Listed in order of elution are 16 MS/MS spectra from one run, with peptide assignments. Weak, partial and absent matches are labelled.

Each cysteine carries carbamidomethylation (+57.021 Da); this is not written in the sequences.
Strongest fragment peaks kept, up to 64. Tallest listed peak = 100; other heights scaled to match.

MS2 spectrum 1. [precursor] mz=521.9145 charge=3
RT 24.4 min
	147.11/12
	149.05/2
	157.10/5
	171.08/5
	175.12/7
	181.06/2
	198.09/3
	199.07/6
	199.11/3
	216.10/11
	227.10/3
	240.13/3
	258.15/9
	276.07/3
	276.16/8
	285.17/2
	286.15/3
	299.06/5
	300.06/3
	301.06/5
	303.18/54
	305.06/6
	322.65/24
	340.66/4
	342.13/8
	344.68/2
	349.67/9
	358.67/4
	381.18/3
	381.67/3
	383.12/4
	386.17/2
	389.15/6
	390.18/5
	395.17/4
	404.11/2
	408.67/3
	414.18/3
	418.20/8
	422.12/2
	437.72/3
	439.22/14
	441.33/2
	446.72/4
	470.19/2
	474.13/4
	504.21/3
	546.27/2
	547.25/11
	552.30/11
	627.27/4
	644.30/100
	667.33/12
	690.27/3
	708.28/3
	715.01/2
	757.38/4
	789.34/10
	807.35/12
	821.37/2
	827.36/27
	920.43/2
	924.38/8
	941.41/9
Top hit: VGTKCCTLPEDQR
Certainty: 0.99
Mods: only the fixed ones
Species: Mus musculus
Measured neutral mass: 1562.722 Da
Residues whose order the peaks leave open: V1-G2, K4-C5, C6-T7
Peak identities:
b2 157.10
y1 175.12
internal PE-CO 199.11
internal PE 227.10
b3-H2O 240.13
b3 258.15
y2-H2O 285.17
y2-NH3 286.15
y2 303.18
y5^2 322.65
internal PED 342.13
internal TKC 390.18
b7-H2O^2 395.17
internal CCT-H2O 404.11
y3 418.20
internal CCT 422.12
internal PEDQ 470.19
b5 546.27
y4 547.25
y5-NH3 627.27
y5 644.30
y6 757.38
b7-H2O 789.34
b7 807.35
b8 920.43
Probably mixed in: TNCDLYEK (2+, m/z 521.73): y1 147.11, b2 216.10, y2 276.16, y3 439.22, y4 552.30, y5 667.33, y6 827.36, y7 941.41

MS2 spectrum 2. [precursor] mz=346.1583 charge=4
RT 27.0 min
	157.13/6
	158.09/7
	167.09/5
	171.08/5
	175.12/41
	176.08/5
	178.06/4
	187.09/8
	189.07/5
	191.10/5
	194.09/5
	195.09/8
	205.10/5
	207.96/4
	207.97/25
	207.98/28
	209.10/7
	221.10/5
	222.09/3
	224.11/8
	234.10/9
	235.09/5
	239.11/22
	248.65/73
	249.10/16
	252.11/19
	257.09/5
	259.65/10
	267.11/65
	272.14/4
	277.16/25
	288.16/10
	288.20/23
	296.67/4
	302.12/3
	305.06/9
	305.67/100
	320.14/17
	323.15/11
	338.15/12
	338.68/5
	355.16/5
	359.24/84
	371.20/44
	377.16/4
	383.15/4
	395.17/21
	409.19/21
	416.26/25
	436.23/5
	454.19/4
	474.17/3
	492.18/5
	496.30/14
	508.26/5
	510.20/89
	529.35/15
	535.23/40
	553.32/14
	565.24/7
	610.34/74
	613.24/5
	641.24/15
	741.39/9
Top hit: HEAGDMMGGHAIR
Certainty: 0.99
Mods: none
Species: Mus musculus
Measured neutral mass: 1380.604 Da
Residues whose order the peaks leave open: H1-E2
Peak identities:
y1-NH3 158.09
internal GH-CO 167.09
y1 175.12
internal MG 189.07
internal GH 195.09
internal HA 209.10
a2 239.11
y4^2 248.65
b2-H2O 249.10
internal GGH 252.11
b2 267.11
y5^2 277.16
y2 288.20
y6^2 305.67
b3-H2O 320.14
internal GGHA 323.15
b3 338.15
y3 359.24
y7^2 371.20
b4-H2O 377.16
internal MGGH 383.15
b4 395.17
b5-H2O 492.18
y4 496.30
b5 510.20
y5 553.32
y6 610.34
a6 613.24
b6 641.24
y7 741.39

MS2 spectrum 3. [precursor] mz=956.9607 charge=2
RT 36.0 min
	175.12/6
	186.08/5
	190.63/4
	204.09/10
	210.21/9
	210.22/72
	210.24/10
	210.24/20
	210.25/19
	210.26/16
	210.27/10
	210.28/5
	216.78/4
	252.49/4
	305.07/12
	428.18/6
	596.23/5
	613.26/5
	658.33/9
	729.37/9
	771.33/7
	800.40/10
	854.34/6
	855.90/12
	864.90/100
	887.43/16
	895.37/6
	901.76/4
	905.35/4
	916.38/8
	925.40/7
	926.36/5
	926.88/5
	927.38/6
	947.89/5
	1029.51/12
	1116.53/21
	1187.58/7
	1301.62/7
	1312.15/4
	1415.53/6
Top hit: ALPGGTDNASAASAAGGSGPQR
Certainty: 0.90
Mods: none
Species: Mus musculus
Measured neutral mass: 1911.907 Da
Residues whose order the peaks leave open: A1-L2, P3-D7, G16-Q21
Peak identities:
y1 175.12
internal PGGTD 428.18
y7 658.33
y8 729.37
y9 800.40
y20-H2O^2 855.90
y20^2 864.90
y10 887.43
y12 1029.51
y13 1116.53
y14 1187.58
y15 1301.62

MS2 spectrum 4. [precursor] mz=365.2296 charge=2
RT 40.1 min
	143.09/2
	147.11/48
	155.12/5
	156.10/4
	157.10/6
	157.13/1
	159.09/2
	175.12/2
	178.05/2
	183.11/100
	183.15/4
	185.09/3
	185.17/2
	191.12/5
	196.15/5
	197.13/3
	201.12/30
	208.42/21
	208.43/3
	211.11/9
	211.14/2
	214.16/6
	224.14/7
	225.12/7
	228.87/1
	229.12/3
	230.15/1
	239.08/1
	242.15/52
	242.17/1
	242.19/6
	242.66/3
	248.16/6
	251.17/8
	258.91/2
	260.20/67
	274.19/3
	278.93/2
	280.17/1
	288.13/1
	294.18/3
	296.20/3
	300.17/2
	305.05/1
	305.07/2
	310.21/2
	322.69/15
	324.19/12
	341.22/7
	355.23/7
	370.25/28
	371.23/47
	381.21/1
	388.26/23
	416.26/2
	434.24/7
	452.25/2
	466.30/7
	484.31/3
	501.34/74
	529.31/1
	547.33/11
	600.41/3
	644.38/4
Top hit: EVIGALK
Certainty: 0.45
Lower-ranked matches: EVLGALK 0.45
Measured neutral mass: 728.445 Da
Peak identities for the leading candidate:
y1 147.11
a2 201.12
b2-H2O 211.11
b2 229.12
internal IGA 242.15
y2-H2O 242.19
y5-NH3^2 242.66
y5^2 251.17
y2 260.20
b3-H2O 324.19
internal VIGA 341.22
internal IGAL 355.23
y4-H2O 370.25
y4-NH3 371.23
b4-H2O 381.21
y4 388.26
b5-H2O 452.25
y5-NH3 484.31
y5 501.34
y6 600.41

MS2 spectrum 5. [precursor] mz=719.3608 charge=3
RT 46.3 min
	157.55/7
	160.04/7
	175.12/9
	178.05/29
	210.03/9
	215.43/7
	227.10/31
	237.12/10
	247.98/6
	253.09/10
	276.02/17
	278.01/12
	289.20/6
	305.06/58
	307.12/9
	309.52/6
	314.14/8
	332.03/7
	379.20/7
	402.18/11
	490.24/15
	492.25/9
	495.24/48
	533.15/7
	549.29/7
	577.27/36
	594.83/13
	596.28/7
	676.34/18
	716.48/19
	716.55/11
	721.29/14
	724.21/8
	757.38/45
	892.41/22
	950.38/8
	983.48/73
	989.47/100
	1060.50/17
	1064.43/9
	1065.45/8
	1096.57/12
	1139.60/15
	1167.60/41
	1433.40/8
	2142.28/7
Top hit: VRTEEAAPEIAPSEVSGGGGSR
Certainty: 0.90
Mods: none
Species: Mus musculus
Measured neutral mass: 2155.061 Da
Residues whose order the peaks leave open: V1-A7, P8-E9, S13-E14, G17-S21
Peak identities:
y1 175.12
internal PE 227.10
internal PSE 314.14
b7^2 379.20
y6 490.24
b9^2 492.25
y11^2 495.24
y7 577.27
y8 676.34
b7 757.38
y10 892.41
b9 983.48
y11 989.47
y12 1060.50
b10 1096.57
a11 1139.60
b11 1167.60

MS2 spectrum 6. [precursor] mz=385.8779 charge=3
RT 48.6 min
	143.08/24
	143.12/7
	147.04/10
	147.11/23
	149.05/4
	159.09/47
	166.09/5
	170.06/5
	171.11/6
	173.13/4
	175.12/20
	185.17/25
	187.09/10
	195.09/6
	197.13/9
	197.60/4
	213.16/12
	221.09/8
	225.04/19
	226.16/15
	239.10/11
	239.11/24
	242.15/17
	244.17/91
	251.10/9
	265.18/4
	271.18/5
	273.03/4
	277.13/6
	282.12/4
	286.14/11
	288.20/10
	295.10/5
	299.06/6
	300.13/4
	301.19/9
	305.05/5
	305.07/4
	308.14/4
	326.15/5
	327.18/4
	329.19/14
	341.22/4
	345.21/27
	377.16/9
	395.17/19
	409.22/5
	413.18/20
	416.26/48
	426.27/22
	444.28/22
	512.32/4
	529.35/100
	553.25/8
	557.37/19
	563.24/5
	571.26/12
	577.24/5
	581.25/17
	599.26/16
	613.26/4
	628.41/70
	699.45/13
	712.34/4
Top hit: HTSSWLVTPK
Certainty: 0.99
Mods: none
Measured neutral mass: 1154.612 Da
Residues whose order the peaks leave open: H1-T2
Peak identities:
y1 147.11
immonium W 159.09
y2-H2O 226.16
b2 239.11
y2 244.17
b5^2 300.13
b3-H2O 308.14
b3 326.15
y3 345.21
b4-H2O 395.17
b4 413.18
y4-H2O 426.27
y4 444.28
y5 557.37
a5 571.26
b5-H2O 581.25
b5 599.26
b6 712.34

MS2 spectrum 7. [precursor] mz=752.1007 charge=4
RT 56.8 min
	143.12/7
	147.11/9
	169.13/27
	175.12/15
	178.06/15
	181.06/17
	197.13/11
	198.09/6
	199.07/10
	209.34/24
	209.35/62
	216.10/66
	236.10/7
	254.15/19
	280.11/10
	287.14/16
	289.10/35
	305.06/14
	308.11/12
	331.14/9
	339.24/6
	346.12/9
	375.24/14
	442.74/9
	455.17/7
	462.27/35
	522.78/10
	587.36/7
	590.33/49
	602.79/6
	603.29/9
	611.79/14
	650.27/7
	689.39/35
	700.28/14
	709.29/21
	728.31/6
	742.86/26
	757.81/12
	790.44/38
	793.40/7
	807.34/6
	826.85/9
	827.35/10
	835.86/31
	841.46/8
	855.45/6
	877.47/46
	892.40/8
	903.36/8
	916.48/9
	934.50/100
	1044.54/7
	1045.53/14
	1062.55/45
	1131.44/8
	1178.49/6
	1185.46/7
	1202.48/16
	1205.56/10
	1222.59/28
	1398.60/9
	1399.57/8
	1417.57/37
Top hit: SQASCSLQHSDSEPVGICQGSTVQSSLR
Certainty: 0.99
Mods: only the fixed ones
Species: Mus musculus
Measured neutral mass: 3004.374 Da
Residues whose order the peaks leave open: S1-Q2, S4-E13, S26-L27
Peak identities:
internal PV-CO 169.13
y1 175.12
internal PV 197.13
b2-H2O 198.09
b2-NH3 199.07
b2 216.10
internal PVG 254.15
b3 287.14
internal CQ 289.10
internal GIC 331.14
internal CQG 346.12
y3 375.24
y4 462.27
y10-H2O^2 522.78
y5 590.33
y11-H2O^2 602.79
y11-NH3^2 603.29
y11^2 611.79
y6 689.39
b13-H2O^2 700.28
b13^2 709.29
b14^2 757.81
y7 790.44
b15^2 807.34
b16-H2O^2 826.85
b16-NH3^2 827.35
b16^2 835.86
y8 877.47
b17^2 892.40
y9-H2O 916.48
y9 934.50
y10-H2O 1044.54
y10-NH3 1045.53
y10 1062.55
y11-NH3 1205.56
y11 1222.59
b13-H2O 1399.57
b13 1417.57

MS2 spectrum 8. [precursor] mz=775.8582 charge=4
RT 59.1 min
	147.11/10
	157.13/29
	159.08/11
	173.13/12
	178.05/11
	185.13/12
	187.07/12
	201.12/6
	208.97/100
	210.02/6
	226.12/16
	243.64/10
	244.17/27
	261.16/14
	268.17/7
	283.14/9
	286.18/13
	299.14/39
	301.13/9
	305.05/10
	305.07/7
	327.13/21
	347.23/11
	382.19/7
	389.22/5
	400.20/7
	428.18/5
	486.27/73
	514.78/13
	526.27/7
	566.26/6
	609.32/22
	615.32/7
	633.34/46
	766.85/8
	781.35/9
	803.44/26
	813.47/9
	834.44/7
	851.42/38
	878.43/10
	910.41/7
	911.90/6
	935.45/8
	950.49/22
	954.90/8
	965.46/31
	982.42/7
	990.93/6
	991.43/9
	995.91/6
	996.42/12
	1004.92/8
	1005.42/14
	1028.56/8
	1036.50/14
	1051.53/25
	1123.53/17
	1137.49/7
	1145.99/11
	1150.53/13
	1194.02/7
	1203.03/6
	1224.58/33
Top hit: GELEHSQQEEDGEEAM(+15.99)VGTPQGLFPQGGK
Certainty: 0.90
Mods: oxidation on M16
Species: Mus musculus
Measured neutral mass: 3099.404 Da
Residues whose order the peaks leave open: G1-E2, L3-H5, S6-Q7, Q8-T19, P20-Q21, G22-L23
Peak identities:
y1 147.11
a2 159.08
b2 187.07
y5^2 243.64
y3 261.16
internal PQG 283.14
y4 389.22
y5 486.27
y10^2 514.78
b5 566.26
y6 633.34
b7 781.35
y8 803.44
y10 1028.56

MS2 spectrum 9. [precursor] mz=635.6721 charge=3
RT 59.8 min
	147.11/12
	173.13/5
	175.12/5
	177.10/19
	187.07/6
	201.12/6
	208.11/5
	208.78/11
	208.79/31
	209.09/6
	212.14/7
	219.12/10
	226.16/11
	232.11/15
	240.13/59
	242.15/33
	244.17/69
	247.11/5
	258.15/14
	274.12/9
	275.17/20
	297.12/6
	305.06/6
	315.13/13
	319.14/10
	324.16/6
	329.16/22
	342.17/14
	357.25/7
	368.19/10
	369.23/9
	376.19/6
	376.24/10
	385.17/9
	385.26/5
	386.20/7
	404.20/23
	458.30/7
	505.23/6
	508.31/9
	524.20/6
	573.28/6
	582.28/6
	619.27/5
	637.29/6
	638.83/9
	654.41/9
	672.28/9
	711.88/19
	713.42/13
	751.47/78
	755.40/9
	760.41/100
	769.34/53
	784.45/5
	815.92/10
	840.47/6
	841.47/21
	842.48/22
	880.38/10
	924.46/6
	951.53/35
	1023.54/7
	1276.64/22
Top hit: GSLQPPESKDDPPVTLPK
Certainty: 0.99
Mods: none
Species: Mus musculus
Measured neutral mass: 1903.994 Da
Residues whose order the peaks leave open: G1-L3, P6-D11, P13-V14
Peak identities:
y1 147.11
internal SL-CO 173.13
internal SL 201.12
y2-H2O 226.16
b3-H2O 240.13
internal LQ 242.15
y2 244.17
b3 258.15
internal PPE 324.16
y3 357.25
b4-H2O 368.19
y7^2 376.24
b4 386.20
y4 458.30
internal PPVTL 508.31
y6 654.41
internal PESKDD 672.28
y13^2 711.88
y7 751.47
y14^2 760.41
y15-NH3^2 815.92

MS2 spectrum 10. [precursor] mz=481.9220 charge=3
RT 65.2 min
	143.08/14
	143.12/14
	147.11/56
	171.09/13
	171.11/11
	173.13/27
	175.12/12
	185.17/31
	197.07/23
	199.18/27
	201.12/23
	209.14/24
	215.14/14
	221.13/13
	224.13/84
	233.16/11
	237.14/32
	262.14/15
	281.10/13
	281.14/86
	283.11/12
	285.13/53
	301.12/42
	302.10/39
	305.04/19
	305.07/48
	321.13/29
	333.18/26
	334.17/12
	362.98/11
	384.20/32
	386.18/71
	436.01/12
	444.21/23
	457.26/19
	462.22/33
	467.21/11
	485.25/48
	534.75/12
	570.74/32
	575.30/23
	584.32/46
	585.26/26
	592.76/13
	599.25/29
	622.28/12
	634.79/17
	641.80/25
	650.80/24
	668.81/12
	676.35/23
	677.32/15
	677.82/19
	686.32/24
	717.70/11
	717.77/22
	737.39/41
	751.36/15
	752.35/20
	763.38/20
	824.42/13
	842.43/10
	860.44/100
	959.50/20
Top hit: VTFHVPSTLEADK
Certainty: 0.99
Mods: none
Species: Mus musculus
Measured neutral mass: 1442.744 Da
Residues whose order the peaks leave open: V1-T2, F3-H4
Peak identities:
y1 147.11
a2 173.13
b2 201.12
y2 262.14
y3 333.18
internal FHV 384.20
internal TFH 386.18
y4-H2O 444.21
a4 457.26
y4 462.22
b4 485.25
y5 575.30
b5 584.32
y6 676.35
y7 763.38
y8-H2O 842.43
y8 860.44
y9 959.50

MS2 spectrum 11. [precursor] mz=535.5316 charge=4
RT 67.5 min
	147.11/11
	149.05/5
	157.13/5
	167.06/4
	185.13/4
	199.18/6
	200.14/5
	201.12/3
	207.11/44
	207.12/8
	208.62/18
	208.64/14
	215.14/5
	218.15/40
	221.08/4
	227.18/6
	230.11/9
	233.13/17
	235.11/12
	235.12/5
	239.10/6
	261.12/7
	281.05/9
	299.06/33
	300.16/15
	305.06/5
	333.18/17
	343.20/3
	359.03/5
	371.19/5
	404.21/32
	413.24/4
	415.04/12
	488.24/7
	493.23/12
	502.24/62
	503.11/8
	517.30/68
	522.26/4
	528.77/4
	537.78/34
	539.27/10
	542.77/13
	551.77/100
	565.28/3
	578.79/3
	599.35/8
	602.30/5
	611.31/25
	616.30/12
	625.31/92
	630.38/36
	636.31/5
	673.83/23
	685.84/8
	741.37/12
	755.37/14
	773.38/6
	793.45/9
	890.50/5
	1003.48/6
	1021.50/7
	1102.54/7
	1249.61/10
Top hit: SGTHRPHTEVFPYILADAK
Certainty: 0.99
Mods: none
Species: Mus musculus
Measured neutral mass: 2138.097 Da
Residues whose order the peaks leave open: S1-R5, P6-H7, T8-E9
Peak identities:
y1 147.11
internal LA-CO 157.13
internal LA 185.13
internal IL-CO 199.18
y2-H2O 200.14
y2-NH3 201.12
internal PH-CO 207.12
y2 218.15
internal IL 227.18
internal PY-CO 233.13
internal PH 235.12
internal PY 261.12
internal LAD 300.16
y3 333.18
internal LADA 371.19
y4 404.21
internal ILAD 413.24
b9-H2O^2 493.23
b9^2 502.24
y5 517.30
b5 539.27
b10-H2O^2 542.77
b10^2 551.77
b11-H2O^2 616.30
b11^2 625.31
y6 630.38
b12^2 673.83
b13^2 755.37
b7 773.38
y7 793.45
y8 890.50
b9 1003.48
b10 1102.54
b11 1249.61

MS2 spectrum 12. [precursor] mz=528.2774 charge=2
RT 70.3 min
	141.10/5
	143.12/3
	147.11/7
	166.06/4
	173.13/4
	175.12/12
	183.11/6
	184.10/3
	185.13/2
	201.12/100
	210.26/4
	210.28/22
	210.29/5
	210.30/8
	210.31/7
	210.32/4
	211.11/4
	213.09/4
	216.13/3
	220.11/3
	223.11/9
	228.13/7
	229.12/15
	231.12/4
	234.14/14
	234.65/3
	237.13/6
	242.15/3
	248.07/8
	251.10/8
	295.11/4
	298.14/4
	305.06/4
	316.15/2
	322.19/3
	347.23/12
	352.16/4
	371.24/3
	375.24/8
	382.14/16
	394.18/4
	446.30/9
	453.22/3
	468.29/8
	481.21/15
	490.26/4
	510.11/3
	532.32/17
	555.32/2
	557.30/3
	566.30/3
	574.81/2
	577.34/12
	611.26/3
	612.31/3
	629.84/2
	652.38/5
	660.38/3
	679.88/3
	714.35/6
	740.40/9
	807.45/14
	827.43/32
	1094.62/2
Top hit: DLSYMVISK
Certainty: 0.99
Mods: none
Species: Mus musculus
Measured neutral mass: 1054.540 Da
Residues whose order the peaks leave open: D1-L2
Peak identities:
y1 147.11
a2 201.12
b2-H2O 211.11
y2-H2O 216.13
internal SY-CO 223.11
b2 229.12
internal MV 231.12
y2 234.14
internal SY 251.10
internal YM 295.11
b3-H2O 298.14
b3 316.15
y3 347.23
internal SYM 382.14
internal YMV 394.18
y4 446.30
internal SYMV 481.21
y5 577.34
y6 740.40
y7 827.43

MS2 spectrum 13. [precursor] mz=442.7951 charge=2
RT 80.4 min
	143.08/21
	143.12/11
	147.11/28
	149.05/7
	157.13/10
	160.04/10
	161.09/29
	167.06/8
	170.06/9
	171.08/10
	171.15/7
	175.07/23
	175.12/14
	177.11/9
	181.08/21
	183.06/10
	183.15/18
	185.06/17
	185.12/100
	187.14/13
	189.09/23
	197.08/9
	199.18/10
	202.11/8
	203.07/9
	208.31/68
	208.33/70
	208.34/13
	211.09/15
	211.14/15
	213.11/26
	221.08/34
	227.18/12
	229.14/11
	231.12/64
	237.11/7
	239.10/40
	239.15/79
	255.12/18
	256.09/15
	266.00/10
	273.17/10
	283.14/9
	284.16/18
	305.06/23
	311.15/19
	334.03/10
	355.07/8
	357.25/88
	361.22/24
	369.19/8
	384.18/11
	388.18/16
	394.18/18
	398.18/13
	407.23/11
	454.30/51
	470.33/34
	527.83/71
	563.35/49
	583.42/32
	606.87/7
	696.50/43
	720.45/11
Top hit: STLLLPIK
Certainty: 0.99
Mods: none
Species: Mus musculus
Measured neutral mass: 883.576 Da
Residues whose order the peaks leave open: S1-T2, P6-I7
Peak identities:
y1 147.11
a2 161.09
b2-H2O 171.08
b2 189.09
b3-H2O 284.16
y3 357.25
y4 470.33
y5 583.42
y6 696.50

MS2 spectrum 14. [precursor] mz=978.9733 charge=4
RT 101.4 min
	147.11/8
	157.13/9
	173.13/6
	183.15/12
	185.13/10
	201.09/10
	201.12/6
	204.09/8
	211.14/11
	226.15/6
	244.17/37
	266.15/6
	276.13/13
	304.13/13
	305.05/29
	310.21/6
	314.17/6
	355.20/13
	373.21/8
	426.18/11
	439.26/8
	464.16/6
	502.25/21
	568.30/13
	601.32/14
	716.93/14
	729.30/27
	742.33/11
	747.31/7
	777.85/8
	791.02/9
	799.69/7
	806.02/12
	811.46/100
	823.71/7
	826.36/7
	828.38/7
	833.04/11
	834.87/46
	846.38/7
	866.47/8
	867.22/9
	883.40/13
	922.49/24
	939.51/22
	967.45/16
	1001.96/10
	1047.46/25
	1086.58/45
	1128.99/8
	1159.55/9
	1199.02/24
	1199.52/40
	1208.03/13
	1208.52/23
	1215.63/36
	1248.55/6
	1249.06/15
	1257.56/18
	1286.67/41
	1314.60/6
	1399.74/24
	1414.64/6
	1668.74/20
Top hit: KYEATLEKCCAEANPPACYGTVLAEFQPLVEEPK
Certainty: 0.99
Mods: only the fixed ones
Species: Mus musculus
Measured neutral mass: 3911.864 Da
Residues whose order the peaks leave open: K1-E12, P16-A17, G20-T21, P28-L29
Peak identities:
y1 147.11
internal LA-CO 157.13
internal TV-CO 173.13
internal PL-CO 183.15
internal LA 185.13
internal EA 201.09
internal TV 201.12
internal PL 211.14
y2-H2O 226.15
y2 244.17
internal PPA 266.15
internal FQ 276.13
internal PLV 310.21
internal LAE 314.17
y3-H2O 355.20
y3 373.21
internal PPAC 426.18
internal PLVE 439.26
y4 502.25
internal PLVEE 568.30
y5 601.32
b12^2 742.33
b13^2 777.85
y7 811.46
b14-NH3^2 826.36
b14^2 834.87
b15^2 883.40
y8-NH3 922.49
y8 939.51
b17^2 967.45
b18^2 1047.46
y9 1086.58
b19^2 1128.99
b21-H2O^2 1199.02
b21-NH3^2 1199.52
b21^2 1208.03
b21^2 isotope 1208.52
y10 1215.63
b22-H2O^2 1248.55
b22-NH3^2 1249.06
b22^2 1257.56
y11 1286.67
y12 1399.74
b14 1668.74

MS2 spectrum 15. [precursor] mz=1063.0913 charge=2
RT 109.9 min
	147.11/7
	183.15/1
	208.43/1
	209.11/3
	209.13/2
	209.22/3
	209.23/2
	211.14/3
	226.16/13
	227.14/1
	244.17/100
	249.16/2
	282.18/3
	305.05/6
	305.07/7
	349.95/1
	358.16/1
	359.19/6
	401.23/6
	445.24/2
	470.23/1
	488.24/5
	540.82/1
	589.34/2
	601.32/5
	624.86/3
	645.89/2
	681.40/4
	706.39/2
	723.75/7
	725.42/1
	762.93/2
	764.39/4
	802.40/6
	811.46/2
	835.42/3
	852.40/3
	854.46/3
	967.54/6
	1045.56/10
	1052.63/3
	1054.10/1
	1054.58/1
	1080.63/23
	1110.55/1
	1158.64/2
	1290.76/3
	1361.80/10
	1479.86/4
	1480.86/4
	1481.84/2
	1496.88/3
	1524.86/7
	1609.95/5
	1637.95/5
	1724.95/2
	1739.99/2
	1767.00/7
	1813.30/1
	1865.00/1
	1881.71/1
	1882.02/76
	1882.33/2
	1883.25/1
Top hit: MLRPLNELLPLAYIEDPK
Certainty: 0.99
Mods: none
Species: Mus musculus
Measured neutral mass: 2124.168 Da
Residues whose order the peaks leave open: M1-R3, P4-E7
Peak identities:
y1 147.11
internal PL-CO 183.15
internal PL 211.14
y2-H2O 226.16
y2-NH3 227.14
y2 244.17
internal PLA 282.18
internal IED 358.16
y3 359.19
b3 401.23
internal PLAY 445.24
y4-H2O 470.23
y4 488.24
b9^2 540.82
b10^2 589.34
y5 601.32
b11^2 645.89
b12^2 681.40
b13^2 762.93
y6 764.39
y7 835.42
b7 854.46
b8 967.54
y9 1045.56
a9 1052.63
p-NH3^2 1054.58
b9 1080.63
y10 1158.64
b11 1290.76
b12 1361.80
a13 1496.88
b13 1524.86
a14 1609.95
b14 1637.95
y15 1724.95
b15 1767.00
b16-NH3 1865.00
b16 1882.02

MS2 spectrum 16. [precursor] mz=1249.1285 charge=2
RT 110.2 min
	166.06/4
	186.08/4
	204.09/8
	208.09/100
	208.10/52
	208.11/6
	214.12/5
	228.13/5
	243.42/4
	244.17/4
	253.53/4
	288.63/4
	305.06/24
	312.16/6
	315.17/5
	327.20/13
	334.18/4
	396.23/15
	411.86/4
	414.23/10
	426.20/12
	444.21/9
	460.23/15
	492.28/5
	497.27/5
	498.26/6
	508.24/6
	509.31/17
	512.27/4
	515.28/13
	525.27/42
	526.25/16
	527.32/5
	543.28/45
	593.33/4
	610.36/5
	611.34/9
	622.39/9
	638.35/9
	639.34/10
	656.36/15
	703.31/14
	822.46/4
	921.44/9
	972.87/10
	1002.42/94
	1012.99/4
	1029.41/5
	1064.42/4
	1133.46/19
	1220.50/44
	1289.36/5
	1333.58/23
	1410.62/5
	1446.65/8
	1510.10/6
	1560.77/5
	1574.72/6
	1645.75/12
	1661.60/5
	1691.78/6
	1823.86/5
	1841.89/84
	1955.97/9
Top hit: ESLNVIPVAQLLSMPSDQDNNGR
Certainty: 0.99
Mods: none
Species: Mus musculus
Measured neutral mass: 2496.242 Da
Residues whose order the peaks leave open: E1-N4, P7-V8, P15-D17, Q18-D19, N20-R23
Peak identities:
internal NV 214.12
internal LN 228.13
b3-H2O 312.16
internal SLN 315.17
internal LNV 327.20
internal PVAQ 396.23
internal SLNV 414.23
b4-H2O 426.20
b4 444.21
y4 460.23
internal PVAQL 509.31
a5 515.28
b5-H2O 525.27
b5-NH3 526.25
b5 543.28
internal PVAQLL 622.39
b6-H2O 638.35
b6-NH3 639.34
b6 656.36
y6 703.31
y17^2 921.44
y9 1002.42
y10 1133.46
y11 1220.50
y12 1333.58
y13 1446.65
y14 1574.72
y15 1645.75
y17-H2O 1823.86
y17 1841.89

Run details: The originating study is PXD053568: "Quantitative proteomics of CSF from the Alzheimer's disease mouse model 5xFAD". The sample was obtained from Mus musculus. Sample details: material: cerebrospinal fluid. Digestion was done with trypsin. Acquisition details: instrument Q Exactive HF, fragmentation HCD.